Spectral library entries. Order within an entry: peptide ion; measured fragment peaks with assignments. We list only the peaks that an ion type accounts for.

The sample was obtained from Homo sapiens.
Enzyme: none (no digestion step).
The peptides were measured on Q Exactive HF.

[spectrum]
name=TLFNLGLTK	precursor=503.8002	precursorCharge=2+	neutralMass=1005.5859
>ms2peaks
120.081		6 "F immonium"
129.102		14 "y1-H2O"
147.113		2 "y1"
187.144		57 "a2"
201.124		3 "y4-NH3++"
215.139		16 "b2"
248.161		3 "y2"
262.119		2 "internal FN"
388.221		2 "y7-NH3++"
396.735		3 "y7++"
418.267		5 "y4"
453.278		2 "y8++"
531.352		6 "y5"
645.395		18 "y6"
774.455		3 "y7-H2O"
792.464		100 "y7"
905.547		4 "y8"
Match confidence: confident, 99%